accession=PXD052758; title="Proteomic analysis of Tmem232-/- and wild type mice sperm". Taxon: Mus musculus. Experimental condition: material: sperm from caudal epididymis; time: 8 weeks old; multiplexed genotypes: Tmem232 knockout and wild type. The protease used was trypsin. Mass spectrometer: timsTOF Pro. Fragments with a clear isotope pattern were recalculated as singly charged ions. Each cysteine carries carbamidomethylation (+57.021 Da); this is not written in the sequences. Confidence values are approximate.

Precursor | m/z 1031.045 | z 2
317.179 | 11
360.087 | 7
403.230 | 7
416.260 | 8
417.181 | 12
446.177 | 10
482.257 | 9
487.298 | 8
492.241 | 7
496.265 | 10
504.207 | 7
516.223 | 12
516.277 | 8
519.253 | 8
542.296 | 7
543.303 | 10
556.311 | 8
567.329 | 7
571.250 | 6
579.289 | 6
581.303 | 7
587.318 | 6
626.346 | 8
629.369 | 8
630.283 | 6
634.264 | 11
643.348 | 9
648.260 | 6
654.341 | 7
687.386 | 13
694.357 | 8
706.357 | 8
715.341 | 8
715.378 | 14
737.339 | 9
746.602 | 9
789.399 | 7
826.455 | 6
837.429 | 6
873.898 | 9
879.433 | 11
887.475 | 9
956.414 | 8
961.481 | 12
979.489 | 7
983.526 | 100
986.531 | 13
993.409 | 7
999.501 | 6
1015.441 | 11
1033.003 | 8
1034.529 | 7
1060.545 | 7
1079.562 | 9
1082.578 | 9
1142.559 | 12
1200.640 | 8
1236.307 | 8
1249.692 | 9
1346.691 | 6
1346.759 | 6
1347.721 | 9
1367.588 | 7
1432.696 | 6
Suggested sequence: ATGMLLQYTVPGAEAAAQLR
Estimated confidence: 90%
Runners-up: none in contention
Modified residues: none
Monoisotopic mass: 2060.0725 Da
Cleavages seen: 7 of 19
Source protein: Zinc finger FYVE domain-containing protein 21 (Zfyve21, Q8VCM3)
Position in protein: 181-200
Order taken from the database: A1-L6, Y8-T9, P11-E14, Q18-R20
Fragment ions:
416.260: y3
487.298: y4
492.241: int(QYTV)
587.318: b6
629.369: y6
687.386: a7
715.378: b7
961.481: b9-18
979.489: b9
983.526: y10
1060.545: b10-18
1082.578: y11
1346.691: y13
1432.696: b14